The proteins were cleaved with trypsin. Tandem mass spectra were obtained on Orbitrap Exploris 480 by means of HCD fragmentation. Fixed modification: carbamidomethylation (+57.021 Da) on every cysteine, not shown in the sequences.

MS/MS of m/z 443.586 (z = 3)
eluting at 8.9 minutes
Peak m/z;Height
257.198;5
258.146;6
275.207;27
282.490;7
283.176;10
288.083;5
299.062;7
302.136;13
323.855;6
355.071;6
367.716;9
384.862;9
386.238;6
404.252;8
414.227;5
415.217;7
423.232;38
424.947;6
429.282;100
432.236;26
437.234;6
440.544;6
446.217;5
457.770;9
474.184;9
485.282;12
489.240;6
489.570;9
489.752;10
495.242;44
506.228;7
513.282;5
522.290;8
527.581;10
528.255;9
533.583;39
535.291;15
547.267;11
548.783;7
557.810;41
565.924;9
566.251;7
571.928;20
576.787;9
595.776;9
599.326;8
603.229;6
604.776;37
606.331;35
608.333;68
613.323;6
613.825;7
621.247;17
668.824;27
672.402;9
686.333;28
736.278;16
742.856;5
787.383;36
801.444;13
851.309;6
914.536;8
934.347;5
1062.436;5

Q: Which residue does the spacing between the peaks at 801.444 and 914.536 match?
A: The observed gap, 113.092, agrees with the residue mass of leucine or isoleucine (L/I), 113.084.

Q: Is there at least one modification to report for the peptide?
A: None to report.

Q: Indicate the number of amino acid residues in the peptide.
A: It has 12 residues.

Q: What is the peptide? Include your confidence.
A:
1. LTAEIEKDPGKK (confidence 99%)

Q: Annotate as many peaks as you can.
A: y4 at 429.282, y11^2+ at 608.333, y10^2+ at 557.810, y2 at 275.207, y7 at 801.444, internal-TAE at 302.136, internal-PGK at 283.176, y8^2+ at 457.770, y6 at 672.402, y8 at 914.536, y11-18^2+ at 599.326, y9^2+ at 522.290, b4 at 415.217, y9-18^2+ at 513.282, y2-18 at 257.198